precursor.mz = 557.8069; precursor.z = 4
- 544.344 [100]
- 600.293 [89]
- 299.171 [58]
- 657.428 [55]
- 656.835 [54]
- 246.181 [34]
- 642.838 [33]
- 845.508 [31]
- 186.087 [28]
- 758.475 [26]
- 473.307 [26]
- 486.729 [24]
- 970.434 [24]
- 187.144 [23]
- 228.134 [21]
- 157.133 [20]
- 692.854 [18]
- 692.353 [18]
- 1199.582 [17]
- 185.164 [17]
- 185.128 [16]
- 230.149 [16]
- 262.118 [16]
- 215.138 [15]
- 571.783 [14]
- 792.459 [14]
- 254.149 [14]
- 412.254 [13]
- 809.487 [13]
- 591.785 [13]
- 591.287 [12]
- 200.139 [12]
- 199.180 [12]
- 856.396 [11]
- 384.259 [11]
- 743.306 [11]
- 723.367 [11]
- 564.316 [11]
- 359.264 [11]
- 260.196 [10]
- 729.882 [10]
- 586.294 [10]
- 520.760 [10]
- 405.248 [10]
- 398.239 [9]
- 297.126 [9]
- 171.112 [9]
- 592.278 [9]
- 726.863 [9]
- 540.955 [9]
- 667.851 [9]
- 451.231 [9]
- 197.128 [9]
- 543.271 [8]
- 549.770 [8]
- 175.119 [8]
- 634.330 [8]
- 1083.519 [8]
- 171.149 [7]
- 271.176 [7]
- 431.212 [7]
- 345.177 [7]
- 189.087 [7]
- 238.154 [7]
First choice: TKDSFGHAQLGGLASTLANIVK
Probability correct: 99%
Modifications: none; Explained intensity: 70%; Bond coverage: 14 of 21; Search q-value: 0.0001; Species: Acetivibrio thermocellus; Neutral mass: 2227.198 Da; Order not shown by the fragments: T1-K2, S4-Q9, V21-K22
Labelled peaks: internal-LA-CO at 157.13 | internal-LG at 171.11 | internal-LA at 185.13 | internal-AN at 186.09 | internal-TL-CO at 187.14 | internal-ST at 189.09 | internal-TL-H2O at 197.13 | internal-NI-CO at 200.14 | internal-TL at 215.14 | internal-NI at 228.13 | b2 at 230.15 | y2 at 246.18 | internal-QLG at 299.17 | b3 at 345.18 | y3 at 359.26 | internal-ANIV at 398.24 | internal-LANI at 412.25 | y4 at 473.31 | b9^2+ at 486.73 | b10^2+ at 543.27 | y5 at 544.34 | b11^2+ at 571.78 | b12-H2O^2+ at 591.29 | b12-NH3^2+ at 591.79 | b12^2+ at 600.29 | b13^2+ at 656.84 | y6 at 657.43 | b14^2+ at 692.35 | b14^2+ isotope at 692.85 | b15-H2O^2+ at 726.86 | y7 at 758.48 | y8 at 845.51 | b12 at 1199.58

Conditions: Sample conditions: organism: SEM1b microbial consortium (Ruminiclostridium thermocellum, Coprothermobacter proteolyticus, Methanothermobacter thermautotrophicus and others); material: cells from culture; medium: spruce cellulose medium; time: 18 h. Enzymatic digestion was performed using trypsin. The instrument was Q Exactive, and the fragmentation method was HCD.